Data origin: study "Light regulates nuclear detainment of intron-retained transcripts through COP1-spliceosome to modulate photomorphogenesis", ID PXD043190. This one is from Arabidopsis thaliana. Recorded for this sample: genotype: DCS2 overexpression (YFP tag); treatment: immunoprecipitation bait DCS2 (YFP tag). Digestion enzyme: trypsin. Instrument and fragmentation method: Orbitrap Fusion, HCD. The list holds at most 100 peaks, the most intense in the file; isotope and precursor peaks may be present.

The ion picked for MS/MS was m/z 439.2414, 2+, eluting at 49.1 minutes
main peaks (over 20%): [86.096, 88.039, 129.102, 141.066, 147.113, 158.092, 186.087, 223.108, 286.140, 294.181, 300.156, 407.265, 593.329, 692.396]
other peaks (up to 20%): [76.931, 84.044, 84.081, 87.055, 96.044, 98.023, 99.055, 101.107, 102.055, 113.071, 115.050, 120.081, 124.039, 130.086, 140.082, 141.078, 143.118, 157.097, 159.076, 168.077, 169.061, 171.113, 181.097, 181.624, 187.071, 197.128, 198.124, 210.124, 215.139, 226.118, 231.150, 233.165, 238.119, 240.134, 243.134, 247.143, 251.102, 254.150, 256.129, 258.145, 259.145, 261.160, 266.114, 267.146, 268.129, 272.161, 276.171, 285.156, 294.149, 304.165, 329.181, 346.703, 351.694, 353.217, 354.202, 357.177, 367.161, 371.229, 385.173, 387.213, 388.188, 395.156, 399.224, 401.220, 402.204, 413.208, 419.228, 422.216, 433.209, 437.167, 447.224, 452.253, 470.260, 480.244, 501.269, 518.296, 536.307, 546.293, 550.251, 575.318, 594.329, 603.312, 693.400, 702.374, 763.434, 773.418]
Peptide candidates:
1) NAVGEIFK - 0.99
Mods: none
Chemical formula: C40H64N10O12
Calculated mass: 876.4705 Da
Matched intensity: 72%
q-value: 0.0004
Residues the ladder does not order: none
Peak labels:
- immonium E-H2O, 84.044
- immonium K-NH3, 84.081
- immonium L/I, 86.096
- a1, 87.055
- immonium K, 101.107
- immonium E, 102.055
- immonium F, 120.081
- y1-H2O, 129.102
- y1-NH3, 130.086
- AV-CO internal, 143.118
- y1, 147.113
- VG internal, 157.097
- a2, 158.092
- GE-CO internal, 159.076
- b2-H2O, 168.077
- b2-NH3, 169.061
- AV internal, 171.113
- b2, 186.087
- GE internal, 187.071
- EI-CO internal, 215.139
- IF-CO internal, 233.165
- EI internal, 243.134
- IF internal, 261.160
- b3-H2O, 267.146
- b3-NH3, 268.129
- y2-H2O, 276.171
- b3, 285.156
- VGE internal, 286.140
- y2, 294.181
- GEI internal, 300.156
- y6²⁺, 346.703
- AVGE internal, 357.177
- VGEI internal, 399.224
- y3, 407.265
- GEIF internal, 447.224
- y4-H2O, 518.296
- y4, 536.307
- y5-H2O, 575.318
- y5, 593.329
- y5 iso1, 594.329
- y6, 692.396
- y6 iso1, 693.400
- y7, 763.434